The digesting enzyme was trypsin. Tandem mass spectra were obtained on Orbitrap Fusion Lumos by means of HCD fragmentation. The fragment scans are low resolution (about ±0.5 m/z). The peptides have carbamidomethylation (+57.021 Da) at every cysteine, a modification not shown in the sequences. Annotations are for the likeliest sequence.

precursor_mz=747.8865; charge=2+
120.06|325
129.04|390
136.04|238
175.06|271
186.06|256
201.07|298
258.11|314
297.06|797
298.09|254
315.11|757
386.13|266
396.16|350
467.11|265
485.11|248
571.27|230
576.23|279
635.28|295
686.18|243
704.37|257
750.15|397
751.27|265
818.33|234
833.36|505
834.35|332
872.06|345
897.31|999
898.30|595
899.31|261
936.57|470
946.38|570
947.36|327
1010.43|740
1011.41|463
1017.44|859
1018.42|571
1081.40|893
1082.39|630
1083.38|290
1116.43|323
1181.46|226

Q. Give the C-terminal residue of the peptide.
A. Arginine, R.

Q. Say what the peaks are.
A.
175.06: y1
635.28: y5
750.15: y6
897.31: y7
1010.43: y8
1081.40: y9
315.11: b3
485.11: b5
297.06: b3-18
396.16: b4-18
467.11: b5-18
386.13: a4
120.06: imm. F
898.30: y7 13C
1011.41: y8 13C
1082.39: y9 13C

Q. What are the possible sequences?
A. EGQVAIFDM[Oxidation]LLSR (99%)

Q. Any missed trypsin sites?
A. Missed cleavages: none.

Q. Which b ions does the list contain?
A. b3 and b5.

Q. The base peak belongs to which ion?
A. The peak at m/z 897.31 is assigned to y7, which represents the last 7 residues (FDMLLSR), charge 1+.